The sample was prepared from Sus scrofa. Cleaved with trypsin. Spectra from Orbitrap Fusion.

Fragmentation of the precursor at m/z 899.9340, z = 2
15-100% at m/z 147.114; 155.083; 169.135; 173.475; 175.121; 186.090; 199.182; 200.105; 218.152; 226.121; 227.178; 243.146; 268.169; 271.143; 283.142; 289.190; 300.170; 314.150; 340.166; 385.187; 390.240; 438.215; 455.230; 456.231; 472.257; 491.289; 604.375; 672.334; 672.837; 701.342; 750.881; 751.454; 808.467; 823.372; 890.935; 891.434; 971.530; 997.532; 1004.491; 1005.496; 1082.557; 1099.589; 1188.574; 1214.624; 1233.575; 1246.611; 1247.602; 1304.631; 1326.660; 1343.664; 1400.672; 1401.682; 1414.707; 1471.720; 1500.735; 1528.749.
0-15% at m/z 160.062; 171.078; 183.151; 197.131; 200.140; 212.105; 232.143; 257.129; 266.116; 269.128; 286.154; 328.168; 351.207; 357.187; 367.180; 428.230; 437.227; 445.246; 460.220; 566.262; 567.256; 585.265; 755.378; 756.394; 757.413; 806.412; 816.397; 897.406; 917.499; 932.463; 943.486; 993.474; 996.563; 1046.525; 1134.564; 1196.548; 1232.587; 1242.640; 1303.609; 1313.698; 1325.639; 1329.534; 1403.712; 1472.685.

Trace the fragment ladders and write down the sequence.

The precursor sits at m/z 899.9340 with charge 2+, so the neutral mass is 1797.853 Da.

With water plus a proton (19.018) as the starting point, the y ladder from the C-terminus reads:
y1 147.114: +128.096 = K
y2 218.152: +71.038 = A
y3 289.190: +71.038 = A
y4 390.240: +101.050 = T
y5 491.289: +101.049 = T
y6 604.375: +113.086 = L/I
y8 808.467: +204.092 = perhaps F + G (order unknown)
y9 971.530: +163.063 = Y
y10 1099.589: +128.059 = Q
y11 1214.624: +115.035 = D
y12 1343.664: +129.040 = E
y13 1414.707: +71.043 = A
y14 1471.720: +57.013 = G
y15 1528.749: +57.029 = G
Remaining mass between the last y ion and MH+: 270.11 = an unread stretch

b ladder, read from the N-terminal end, beginning with a proton (1.007):
b(n) 200.105: +199.098 = perhaps A + Q (order unknown)
b(n) 271.143: +71.038 = A
b(n) 328.168: +57.025 = G
b(n) 385.187: +57.019 = G
b(n) 456.231: +71.044 = A
b(n) 585.265: +129.034 = E

Reading, N- to C-terminus: {199.098}AGGAEDQY{204.092}LTTAAK (unresolved stretches are given as masses). Leu and Ile weigh the same, so both are written L.

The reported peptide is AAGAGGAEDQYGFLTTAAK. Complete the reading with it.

199.098 Da is AAG, whose residues add up to 199.096.
204.092 Da is GF, whose residues add up to 204.090.
The whole peptide comes to 1797.853 Da, against 1797.853 measured.

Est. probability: 99%
Peaks accounted for:
- 147.114: y1
- 186.090: int GAG
- 200.105: b3
- 200.140: y2-H2O
- 218.152: y2
- 243.146: a4
- 257.129: int AGAG
- 271.143: b4
- 289.190: y3
- 300.170: a5
- 328.168: b5
- 367.180: b6-H2O
- 385.187: b6
- 390.240: y4
- 428.230: a7
- 438.215: b7-H2O
- 456.231: b7
- 491.289: y5
- 567.256: b8-H2O
- 585.265: b8
- 604.375: y6
- 672.334: y12++
- 672.837: y12++ isotope
- 808.467: y8
- 890.935: parent-H2O++
- 891.434: parent-NH3++
- 971.530: y9
- 1082.557: y10-NH3
- 1099.589: y10
- 1214.624: y11
- 1343.664: y12
- 1414.707: y13
- 1471.720: y14
- 1528.749: y15